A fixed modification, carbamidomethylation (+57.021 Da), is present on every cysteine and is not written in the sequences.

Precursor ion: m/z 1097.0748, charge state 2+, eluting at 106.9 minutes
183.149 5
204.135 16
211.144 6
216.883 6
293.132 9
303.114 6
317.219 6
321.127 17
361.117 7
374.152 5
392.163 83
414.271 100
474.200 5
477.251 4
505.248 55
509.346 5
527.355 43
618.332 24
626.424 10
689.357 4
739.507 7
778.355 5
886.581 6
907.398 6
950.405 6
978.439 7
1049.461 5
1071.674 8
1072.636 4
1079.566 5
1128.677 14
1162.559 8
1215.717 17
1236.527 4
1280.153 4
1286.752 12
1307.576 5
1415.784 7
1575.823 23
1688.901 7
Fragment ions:
y2 +GK	204.135
y3 +L	317.219
y4 +P	414.271
y5 +L	527.355
y6 +V	626.424
y7 +L	739.507
y8 +F	886.581
y12	1128.677
y13 +S	1215.717
y14 +A	1286.752
y15 +E	1415.784
y16 +C	1575.823
y17 +I	1688.901
b2 +[+26.0157]-FM[+15.9949]	321.127
b3 +A	392.163
b4 +L	505.248
b5 +I	618.332
b6 +C	778.355
b7 +E	907.398
b8 +A	978.439
b12	1236.527
b13 +A	1307.576
b2-H2O	303.114
b3-H2O	374.152
a2	293.132
a4	477.251
LP-CO internal	183.149
LP internal	211.144
CEA internal	361.117
ICEA internal	474.200
Best candidate: [+26.0157]-FM[+15.9949]ALICEASGGGAFLVLPLGK
Confidence: 90%
Also possible: nothing close
Theoretical neutral mass: 2192.1374 Da
Share of listed intensity explained: 91%
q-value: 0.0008
Protein match: Coronin-1A (Coro1a, O89053)
Order not fixed by the main ion series: F1-M2, G20-K21

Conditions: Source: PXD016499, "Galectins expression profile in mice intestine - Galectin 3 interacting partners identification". organism=Mus musculus. Conditions of this sample: strain: C57BL/6; material: jejunum enterocytes. The protein sample was treated with trypsin for digestion. The method of fragmentation was HCD.